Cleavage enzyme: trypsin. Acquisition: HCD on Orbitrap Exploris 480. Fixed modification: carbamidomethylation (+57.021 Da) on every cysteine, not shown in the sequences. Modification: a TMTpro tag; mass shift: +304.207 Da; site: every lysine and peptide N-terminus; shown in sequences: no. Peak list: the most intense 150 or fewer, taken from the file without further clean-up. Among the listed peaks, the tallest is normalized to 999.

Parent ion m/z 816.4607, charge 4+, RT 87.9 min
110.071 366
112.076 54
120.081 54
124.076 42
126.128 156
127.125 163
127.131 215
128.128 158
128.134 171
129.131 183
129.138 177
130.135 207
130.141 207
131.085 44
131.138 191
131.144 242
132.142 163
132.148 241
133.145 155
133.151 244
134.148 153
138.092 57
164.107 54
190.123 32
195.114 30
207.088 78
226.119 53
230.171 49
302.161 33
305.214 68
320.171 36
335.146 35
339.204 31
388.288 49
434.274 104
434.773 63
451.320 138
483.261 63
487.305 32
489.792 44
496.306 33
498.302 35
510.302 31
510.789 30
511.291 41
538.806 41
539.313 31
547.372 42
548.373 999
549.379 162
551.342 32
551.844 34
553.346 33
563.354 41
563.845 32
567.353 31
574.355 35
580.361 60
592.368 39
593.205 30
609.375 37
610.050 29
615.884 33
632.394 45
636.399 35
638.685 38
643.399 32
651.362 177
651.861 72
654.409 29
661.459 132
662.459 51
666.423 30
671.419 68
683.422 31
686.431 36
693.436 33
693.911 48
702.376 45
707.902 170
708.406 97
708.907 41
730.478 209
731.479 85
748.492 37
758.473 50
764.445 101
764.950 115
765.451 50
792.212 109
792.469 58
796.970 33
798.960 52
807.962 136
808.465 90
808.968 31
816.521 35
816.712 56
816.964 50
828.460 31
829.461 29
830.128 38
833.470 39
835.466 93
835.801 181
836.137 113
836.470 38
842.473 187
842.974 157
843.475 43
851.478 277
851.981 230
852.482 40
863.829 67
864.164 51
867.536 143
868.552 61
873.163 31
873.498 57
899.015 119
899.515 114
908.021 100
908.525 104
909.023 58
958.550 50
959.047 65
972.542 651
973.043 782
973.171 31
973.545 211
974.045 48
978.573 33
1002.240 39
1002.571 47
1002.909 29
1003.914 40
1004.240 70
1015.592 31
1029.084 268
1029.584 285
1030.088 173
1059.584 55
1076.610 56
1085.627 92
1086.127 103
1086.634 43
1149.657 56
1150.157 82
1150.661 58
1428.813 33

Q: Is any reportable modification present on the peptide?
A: Yes, modified as follows: phosphorylation on S19.

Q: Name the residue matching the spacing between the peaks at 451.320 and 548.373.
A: Taking the difference yields 97.053, in agreement with proline (P), residue mass 97.053.

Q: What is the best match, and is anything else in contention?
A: EERPLFPQILSSIELLQHS(+79.97)LPK 99%

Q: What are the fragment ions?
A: 548.373 y2, 973.043 b14 2+ 13C, 972.542 b14 2+, 110.071 imm(H), 1029.584 b15 2+ 13C, 851.478 b12 2+, 1029.084 b15 2+, 133.151 reporter ion, 131.144 reporter ion, 132.148 reporter ion, 851.981 b12 2+ 13C, 127.131 reporter ion, 973.545 b14 2+ 13C2, 730.478 y4-H3PO4, 130.141 reporter ion, 130.135 reporter ion, 131.138 reporter ion, 842.473 b12-H2O 2+, 129.131 reporter ion, 129.138 reporter ion, 651.362 b8 2+, 1030.088 b15 2+ 13C2, 128.134 reporter ion, 707.902 b9 2+, 127.125 reporter ion, 132.142 reporter ion, 549.379 y2 13C, 128.128 reporter ion, 842.974 b12-H2O 2+ 13C, 126.128 reporter ion, 133.145 reporter ion, 134.148 reporter ion, 867.536 y5-H3PO4, 451.320 y1, 807.962 b11 2+, 661.459 y3, 899.015 b13-H2O 2+, 764.950 b10 2+ 13C, 899.515 b13-H2O 2+ 13C, 434.274 y5-H3PO4 2+, 908.525 b13 2+ 13C, 1086.127 b16 2+ 13C, 764.445 b10 2+, 908.021 b13 2+, 708.406 b9 2+ 13C, 1085.627 b16 2+, 808.465 b11 2+ 13C, 731.479 y4-H3PO4 13C, 1150.157 b17 2+ 13C, 651.861 b8 2+ 13C, 305.214 cleaved tag, 434.773 y5-H3PO4 2+ 13C, 483.261 y5 2+, 909.023 b13 2+ 13C2, 1150.661 b17 2+ 13C2, 1149.657 b17 2+, 1076.610 b6, 1059.584 b6-NH3, 120.081 imm(F), 226.119 int(PQ), 798.960 b11-H2O 2+, 662.459 y3 13C, 765.451 b10 2+ 13C2, 974.045 b14 2+ 13C3, 702.376 b3-NH3, 843.475 b12-H2O 2+ 13C2, 1086.634 b16 2+ 13C2, 538.806 b6 2+, 708.907 b9 2+ 13C2, 852.482 b12 2+ 13C2, 498.302 y6-H3PO4 2+, 539.313 b6 2+ 13C, 808.968 b11 2+ 13C2, 339.204 int(PQI), 828.460 y4, 829.461 y4 13C

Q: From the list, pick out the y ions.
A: y1, y2, y3, y4 and y5.

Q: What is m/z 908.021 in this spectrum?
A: That peak, m/z 908.021, is b13 2+: the first 13 residues (EERPLFPQILSSI), charge 2+.